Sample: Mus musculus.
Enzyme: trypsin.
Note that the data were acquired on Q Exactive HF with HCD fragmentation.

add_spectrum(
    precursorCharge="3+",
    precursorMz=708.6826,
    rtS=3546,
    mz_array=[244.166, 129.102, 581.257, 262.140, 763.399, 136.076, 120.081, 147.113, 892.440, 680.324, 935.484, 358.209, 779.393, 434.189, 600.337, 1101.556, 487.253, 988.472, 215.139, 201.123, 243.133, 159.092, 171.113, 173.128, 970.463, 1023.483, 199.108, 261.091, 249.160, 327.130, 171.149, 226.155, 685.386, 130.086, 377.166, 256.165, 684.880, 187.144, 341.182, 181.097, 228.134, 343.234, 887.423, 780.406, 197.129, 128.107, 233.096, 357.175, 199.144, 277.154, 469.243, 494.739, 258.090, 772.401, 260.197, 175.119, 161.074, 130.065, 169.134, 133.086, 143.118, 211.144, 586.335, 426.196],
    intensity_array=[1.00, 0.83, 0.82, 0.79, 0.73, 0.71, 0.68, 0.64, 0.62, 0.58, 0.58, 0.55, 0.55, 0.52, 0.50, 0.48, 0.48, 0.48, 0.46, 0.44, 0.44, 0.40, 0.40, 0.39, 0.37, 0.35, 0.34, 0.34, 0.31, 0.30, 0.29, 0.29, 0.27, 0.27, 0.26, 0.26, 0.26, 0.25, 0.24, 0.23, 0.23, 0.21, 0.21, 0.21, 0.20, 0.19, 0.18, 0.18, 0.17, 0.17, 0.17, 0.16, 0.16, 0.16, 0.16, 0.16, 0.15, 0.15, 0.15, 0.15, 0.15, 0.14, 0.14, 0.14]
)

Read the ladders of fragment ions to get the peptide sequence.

For the precursor at m/z 708.6826 in charge state 3+, the neutral mass is 2123.026 Da.

Here is the y series, read from the C-terminus and starting from water plus a proton (19.018):
y1 147.113: +128.095 = K
y2 244.166: +97.053 = P
y3 358.209: +114.043 = N
y4 487.253: +129.044 = E
y5 600.337: +113.084 = L/I
y6 763.399: +163.062 = Y
y7 892.440: +129.041 = E
y8 1023.483: +131.043 = M
MH+ exceeds the last y ion by 1100.55, corresponding to a gap that this step does not resolve

b ladder (N-terminus first), start = proton (1.007):
b(n) 586.335: +585.328 = a gap that this step does not resolve
b(n) 772.401: +186.066 = a gap (could be W, or A + D, or E + G, in either order)
b(n) 887.423: +115.022 = D
b(n) 988.472: +101.049 = T
b(n) 1101.556: +113.084 = L/I

What the steps support is [585.328 Da][186.066 Da]DTLMEYLENPK; they leave the rest open. I and L are not distinguished.

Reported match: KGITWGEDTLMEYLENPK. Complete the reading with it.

585.328 = KGITW (calculated 585.327)
186.066 = GE (calculated 186.064)
Calculated mass 2123.025 Da; observed 2123.026 Da.

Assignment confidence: 0.99
Ion assignments: 129.102 -> y1-H2O | 130.086 -> y1-NH3 | 136.076 -> Imm-Y | 147.113 -> y1 | 159.092 -> Imm-W | 226.155 -> y2-H2O | 244.166 -> y2 | 341.182 -> y3-NH3 | 357.175 -> internal-LEN | 358.209 -> y3 | 469.243 -> y4-H2O | 487.253 -> y4 | 494.739 -> b9(2+) | 586.335 -> b5 | 600.337 -> y5 | 763.399 -> y6 | 772.401 -> b7 | 887.423 -> b8 | 892.440 -> y7 | 970.463 -> b9-H2O | 988.472 -> b9 | 1023.483 -> y8 | 1101.556 -> b10